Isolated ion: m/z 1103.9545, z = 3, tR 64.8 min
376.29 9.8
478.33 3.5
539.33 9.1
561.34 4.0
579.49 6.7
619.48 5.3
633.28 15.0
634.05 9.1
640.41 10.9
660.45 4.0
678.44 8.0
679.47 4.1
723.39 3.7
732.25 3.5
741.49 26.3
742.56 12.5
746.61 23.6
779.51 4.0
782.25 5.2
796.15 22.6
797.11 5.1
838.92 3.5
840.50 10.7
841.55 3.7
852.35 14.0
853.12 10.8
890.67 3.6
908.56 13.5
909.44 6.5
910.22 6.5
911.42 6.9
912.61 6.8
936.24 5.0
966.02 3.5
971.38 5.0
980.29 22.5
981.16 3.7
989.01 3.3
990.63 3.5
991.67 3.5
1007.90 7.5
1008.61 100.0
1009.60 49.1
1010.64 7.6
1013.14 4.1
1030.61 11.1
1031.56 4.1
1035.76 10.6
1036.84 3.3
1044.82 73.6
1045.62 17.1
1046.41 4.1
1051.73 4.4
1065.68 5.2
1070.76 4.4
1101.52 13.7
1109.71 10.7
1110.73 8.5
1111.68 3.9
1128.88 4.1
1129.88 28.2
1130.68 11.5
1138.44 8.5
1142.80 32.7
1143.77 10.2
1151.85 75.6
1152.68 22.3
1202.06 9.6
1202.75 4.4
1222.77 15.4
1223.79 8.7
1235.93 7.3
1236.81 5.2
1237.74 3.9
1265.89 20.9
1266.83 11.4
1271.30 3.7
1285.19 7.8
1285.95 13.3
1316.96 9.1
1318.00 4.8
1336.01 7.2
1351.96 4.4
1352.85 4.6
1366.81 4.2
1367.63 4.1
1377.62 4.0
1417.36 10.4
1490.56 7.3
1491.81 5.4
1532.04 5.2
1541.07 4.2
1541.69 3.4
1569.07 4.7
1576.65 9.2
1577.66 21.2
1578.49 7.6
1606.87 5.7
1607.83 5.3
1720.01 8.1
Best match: (+229.16)-TFTVTEK(+229.16)PEVID(-18.01)ASELTPAVTTYK(+229.16)
Probability correct: 75%
Also possible: (+229.16)-TFTVTEK(+229.16)PEVIDAS(-18.01)ELTPAVTTYK(+229.16) [10%]
Observed mass: 3308.842 Da
Assigned peaks (first sequence):
376.29  y1
478.33  b2
539.33  y2
561.34  b3-H2O
579.49  b3
633.28  b7(2+)
640.41  y3
660.45  b4-H2O
678.44  b4
679.47  b4 M+1
741.49  y4
742.56  y4 M+1
746.61  b9(2+) or y12-H2O(2+)
779.51  b5
796.15  b10(2+)
840.50  y5
841.55  y5 M+1
908.56  b6
909.44  b6 M+1
910.22  y15(2+)
980.29  b14(2+)
990.63  y7-H2O
1008.61  y7
1009.60  y7 M+1
1035.76  b15-H2O(2+)
1044.82  b15(2+)
1101.52  b16(2+)
1109.71  y8
1110.73  y8 M+1
1142.80  b17-H2O(2+)
1151.85  b17(2+)
1202.06  y18(2+)
1222.77  y9
1223.79  y9 M+1
1235.93  b19(2+)
1265.89  b7
1266.83  b7 M+1
1285.19  b20(2+)
1316.96  y20(2+)
1336.01  b21(2+)
1351.96  y10
1352.85  y10 M+1
1490.56  y23(2+)
1606.87  y13
1607.83  y13 M+1
1720.01  y14

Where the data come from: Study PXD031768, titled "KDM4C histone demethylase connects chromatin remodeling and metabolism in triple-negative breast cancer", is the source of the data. The specimen is from Homo sapiens. Experimental condition: extract: KDM4C chromatin immunoprecipitation (RIME). Digestion enzyme: trypsin. For these measurements the instrument was LTQ Orbitrap Velos and fragmentation was done by CID. Low-resolution MS/MS; allow 0.5 m/z on fragment masses.